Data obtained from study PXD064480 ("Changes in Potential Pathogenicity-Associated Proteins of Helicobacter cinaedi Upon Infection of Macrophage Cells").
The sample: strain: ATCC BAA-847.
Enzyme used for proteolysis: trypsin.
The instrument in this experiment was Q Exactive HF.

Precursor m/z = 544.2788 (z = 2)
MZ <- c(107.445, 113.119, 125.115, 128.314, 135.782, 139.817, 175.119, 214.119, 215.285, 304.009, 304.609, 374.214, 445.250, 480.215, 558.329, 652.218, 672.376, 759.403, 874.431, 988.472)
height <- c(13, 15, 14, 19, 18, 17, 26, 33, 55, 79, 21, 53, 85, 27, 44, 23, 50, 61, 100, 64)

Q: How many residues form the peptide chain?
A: Its length is 10 residues.

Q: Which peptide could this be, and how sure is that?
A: VNDSNLAAQR
Assignment confidence: high, 99%

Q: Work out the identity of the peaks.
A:
| m/z | ion |
|---|---|
| 874.431 | y8 |
| 445.250 | y4 |
| 988.472 | y9 |
| 759.403 | y7 |
| 374.214 | y3 |
| 672.376 | y6 |
| 558.329 | y5 |
| 214.119 | b2 |
| 175.119 | y1 |

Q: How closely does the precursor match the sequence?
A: Calc. m/z 544.2782, error +1.2 ppm.

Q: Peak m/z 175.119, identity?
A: m/z 175.119 is labelled y1, which refers to the last residue (R), charge 1+.

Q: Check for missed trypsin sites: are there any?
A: None.

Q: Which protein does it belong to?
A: Band 7 domain-containing protein (HCBAA847_1695, A0AAI8QHL2), residues 105 to 114 (other genes whose proteins hold it: 1).